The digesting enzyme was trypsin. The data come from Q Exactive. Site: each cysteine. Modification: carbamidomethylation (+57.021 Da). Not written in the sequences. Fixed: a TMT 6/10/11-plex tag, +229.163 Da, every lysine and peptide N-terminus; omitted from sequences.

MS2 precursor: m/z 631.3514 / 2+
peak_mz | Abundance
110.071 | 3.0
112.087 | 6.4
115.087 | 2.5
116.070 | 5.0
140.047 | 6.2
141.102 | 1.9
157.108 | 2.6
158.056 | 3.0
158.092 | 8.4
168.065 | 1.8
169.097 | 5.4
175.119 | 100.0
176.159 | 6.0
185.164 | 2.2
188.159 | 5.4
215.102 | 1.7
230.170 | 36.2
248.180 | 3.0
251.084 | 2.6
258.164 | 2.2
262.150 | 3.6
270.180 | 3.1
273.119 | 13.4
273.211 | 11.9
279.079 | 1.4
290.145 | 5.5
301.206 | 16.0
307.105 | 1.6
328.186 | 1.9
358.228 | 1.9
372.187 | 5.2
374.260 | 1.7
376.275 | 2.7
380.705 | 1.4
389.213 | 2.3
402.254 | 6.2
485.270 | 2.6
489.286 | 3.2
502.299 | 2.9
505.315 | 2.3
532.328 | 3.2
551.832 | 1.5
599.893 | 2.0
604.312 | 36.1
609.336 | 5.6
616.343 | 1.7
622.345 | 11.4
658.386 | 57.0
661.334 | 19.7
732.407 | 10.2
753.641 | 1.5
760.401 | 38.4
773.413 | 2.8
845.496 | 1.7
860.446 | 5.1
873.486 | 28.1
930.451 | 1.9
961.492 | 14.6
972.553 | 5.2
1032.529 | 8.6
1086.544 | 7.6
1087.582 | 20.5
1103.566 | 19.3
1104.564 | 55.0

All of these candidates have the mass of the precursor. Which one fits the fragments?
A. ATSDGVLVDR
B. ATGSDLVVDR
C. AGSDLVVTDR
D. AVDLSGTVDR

A = ATSDGVLVDR. Per candidate, the matched b and y ions number 17 for A, 11 for B, 7 for C and 8 for D.

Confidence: confident
Fragment matches:
R-NH3 immonium	112.09
y1-H2O	157.11
y1-NH3	158.09
y1	175.12
internal VD	215.10
tag ion	230.17
internal GVL	270.18
y2-NH3	273.12
a1	273.21
y2	290.15
b1	301.21
internal LVD	328.19
y3-NH3	372.19
a2	374.26
y3	389.21
b2	402.25
y4-NH3	485.27
b3	489.29
y4	502.30
b4	604.31
precursor-H2O^2	622.35
y6	658.39
b5	661.33
a6	732.41
b6	760.40
y7	773.41
a7	845.50
y8	860.45
b7	873.49
y9	961.49
b8	972.55
b9	1087.58